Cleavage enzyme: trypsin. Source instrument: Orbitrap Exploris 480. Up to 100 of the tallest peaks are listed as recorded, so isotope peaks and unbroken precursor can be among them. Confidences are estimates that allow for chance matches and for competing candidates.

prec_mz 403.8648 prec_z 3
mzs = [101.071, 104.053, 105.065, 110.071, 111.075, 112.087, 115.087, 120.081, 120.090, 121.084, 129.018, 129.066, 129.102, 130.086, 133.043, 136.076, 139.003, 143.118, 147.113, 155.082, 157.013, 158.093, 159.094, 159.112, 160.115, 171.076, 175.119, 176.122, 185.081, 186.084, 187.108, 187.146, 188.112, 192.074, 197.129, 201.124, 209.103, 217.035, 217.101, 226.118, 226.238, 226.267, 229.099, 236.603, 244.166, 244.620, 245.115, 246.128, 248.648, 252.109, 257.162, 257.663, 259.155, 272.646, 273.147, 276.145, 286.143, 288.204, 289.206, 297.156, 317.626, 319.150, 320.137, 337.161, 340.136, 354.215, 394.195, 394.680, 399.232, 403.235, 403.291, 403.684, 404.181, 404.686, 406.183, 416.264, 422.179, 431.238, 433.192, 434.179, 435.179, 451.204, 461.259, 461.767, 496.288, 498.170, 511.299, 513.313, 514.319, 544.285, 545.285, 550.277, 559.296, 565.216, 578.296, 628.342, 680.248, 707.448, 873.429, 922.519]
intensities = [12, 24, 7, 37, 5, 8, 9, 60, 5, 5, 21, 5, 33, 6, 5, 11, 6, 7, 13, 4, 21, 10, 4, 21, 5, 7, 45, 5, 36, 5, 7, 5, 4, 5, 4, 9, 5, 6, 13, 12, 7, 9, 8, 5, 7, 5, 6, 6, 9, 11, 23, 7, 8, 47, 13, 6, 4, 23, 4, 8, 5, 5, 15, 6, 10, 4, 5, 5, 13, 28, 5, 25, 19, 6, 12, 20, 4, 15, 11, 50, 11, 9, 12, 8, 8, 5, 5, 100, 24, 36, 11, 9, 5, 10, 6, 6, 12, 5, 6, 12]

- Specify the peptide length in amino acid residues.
  10 residues.

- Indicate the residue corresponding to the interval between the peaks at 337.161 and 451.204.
  The peaks are 114.043 apart, matching asparagine (N) with residue mass 114.043.

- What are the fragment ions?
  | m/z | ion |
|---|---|
| 175.119 | y1 |
| 288.204 | y2 |
| 416.264 | y3 |
| 513.313 | y4 |
| 257.162 | y4++ |
| 628.342 | y5 |
| 873.429 | y7 |
| 337.161 | b3 |
| 451.204 | b4 |
| 158.093 | y1-NH3 |
| 399.232 | y3-NH3 |
| 496.288 | y4-NH3 |
| 248.648 | y4-NH3++ |
| 319.150 | b3-H2O |
| 320.137 | b3-NH3 |
| 433.192 | b4-H2O |
| 434.179 | b4-NH3 |
| 217.101 | b4-H2O++ |
| 565.216 | b5-NH3 |
| 680.248 | b6-NH3 |
| 340.136 | b6-H2O++ |
| 101.071 | a1 |
| 209.103 | internal-AH |
| 226.118 | internal-PQ |
| 252.109 | internal-HN |
| 104.053 | immonium M |
| 110.071 | immonium H |
| 112.087 | immonium R-NH3 |
| 111.075 | immonium H 13C |
| 176.122 | y1 13C |
| 257.663 | y4++ 13C |
| 289.206 | y2 13C |
| 435.179 | b4-NH3 13C |
| 514.319 | y4 13C |

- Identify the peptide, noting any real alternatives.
  QAHNMDPQLR (firm, 99%)

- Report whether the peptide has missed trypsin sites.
  Zero missed sites.

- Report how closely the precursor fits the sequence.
  Theoretical m/z = 403.8646, thus error = +0.4 ppm.

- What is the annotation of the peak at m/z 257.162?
  For m/z 257.162, the assignment is y4++: the last 4 residues (PQLR), charge 2+.

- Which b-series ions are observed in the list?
  b3 and b4.